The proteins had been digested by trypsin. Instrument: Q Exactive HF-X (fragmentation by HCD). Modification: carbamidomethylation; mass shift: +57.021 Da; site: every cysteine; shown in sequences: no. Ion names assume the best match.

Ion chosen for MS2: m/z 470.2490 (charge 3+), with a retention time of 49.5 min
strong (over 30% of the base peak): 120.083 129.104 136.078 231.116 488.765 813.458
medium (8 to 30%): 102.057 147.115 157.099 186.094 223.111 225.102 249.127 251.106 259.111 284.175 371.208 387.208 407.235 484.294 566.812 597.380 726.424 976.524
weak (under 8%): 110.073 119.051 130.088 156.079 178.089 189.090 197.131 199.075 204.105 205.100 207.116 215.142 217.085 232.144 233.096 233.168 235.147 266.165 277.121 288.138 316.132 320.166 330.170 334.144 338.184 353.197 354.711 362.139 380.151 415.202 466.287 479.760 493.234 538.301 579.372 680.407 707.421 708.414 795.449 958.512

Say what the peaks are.
| m/z | ion |
|---|---|
| 147.115 | y1 |
| 284.175 | y2 |
| 371.208 | y3 |
| 484.294 | y4 |
| 597.380 | y5 |
| 726.424 | y6 |
| 813.458 | y7 |
| 407.235 | y7 2+ |
| 976.524 | y8 |
| 488.765 | y8 2+ |
| 538.301 | y9 2+ |
| 566.812 | y10 2+ |
| 277.121 | b2 |
| 334.144 | b3 |
| 129.104 | y1-H2O |
| 130.088 | y1-NH3 |
| 266.165 | y2-H2O |
| 353.197 | y3-H2O |
| 466.287 | y4-H2O |
| 579.372 | y5-H2O |
| 708.414 | y6-H2O |
| 354.711 | y6-H2O 2+ |
| 795.449 | y7-H2O |
| 958.512 | y8-H2O |
| 479.760 | y8-H2O 2+ |
| 259.111 | b2-H2O |
| 316.132 | b3-H2O |
| 415.202 | b4-H2O |
| 102.057 | a1 |
| 249.127 | a2 |
| 157.099 | int. GV |
| 189.090 | int. SE-CO |
| 199.075 | int. SE-H2O |
| 205.100 | int. FG |
| 217.085 | int. SE |
| 223.111 | int. YS-CO |
| 225.102 | int. SH |
| 233.096 | int. YS-H2O |
| 251.106 | int. YS |
| 320.166 | int. GVY |
| 330.170 | int. SEL |
| 362.139 | int. YSE-H2O |
| 380.151 | int. YSE |
| 493.234 | int. YSEL |
| 110.073 | immonium H |
| 120.083 | immonium F |
| 136.078 | immonium Y |

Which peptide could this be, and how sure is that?
EFGVYSELLSHK
How sure: 0.99

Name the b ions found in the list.
b2 and b3.

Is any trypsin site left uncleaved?
No missed cleavages.

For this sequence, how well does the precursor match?
The m/z should be 470.2418 in theory, so the error is +15.4 ppm.